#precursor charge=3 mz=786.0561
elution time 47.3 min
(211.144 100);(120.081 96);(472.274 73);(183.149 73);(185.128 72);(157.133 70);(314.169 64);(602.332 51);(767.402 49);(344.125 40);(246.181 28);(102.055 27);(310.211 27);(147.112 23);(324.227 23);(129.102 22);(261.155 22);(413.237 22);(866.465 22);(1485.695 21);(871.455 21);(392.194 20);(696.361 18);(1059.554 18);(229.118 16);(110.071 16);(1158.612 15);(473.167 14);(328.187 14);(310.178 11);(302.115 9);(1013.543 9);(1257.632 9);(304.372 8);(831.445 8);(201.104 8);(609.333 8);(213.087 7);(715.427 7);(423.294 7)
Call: LPIVSMTEPMDEFVASHPEVK (confidence 0.99)
Mods: none; Precursor error: -1.1 ppm; Share of listed intensity explained: 63%; Backbone bonds with an ion: 12 of 20; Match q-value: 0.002; Observed mass: 2355.146 Da; Stretches of unproven order: L1-P2, S5-E8, P9-E12, P18-E19
Fragment annotation: 102.06 immonium E, 110.07 immonium H, 120.08 immonium F, 129.10 y1-H2O, 147.11 y1, 183.15 a2, 211.14 b2, 229.12 internal-EV, 246.18 y2, 310.21 internal-PIV, 324.23 b3, 344.13 internal-PMD, 423.29 b4, 472.27 y4, 473.17 internal-EPMD, 609.33 y5, 696.36 y6, 767.40 y7, 866.47 y8, 871.46 b8, 1013.54 y9, 1485.70 y13

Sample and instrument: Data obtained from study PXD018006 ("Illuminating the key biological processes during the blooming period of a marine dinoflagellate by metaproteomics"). The sample is from Prorocentrum donghaiense. The sample was digested using trypsin. Instrument: Q Exactive HF, HCD.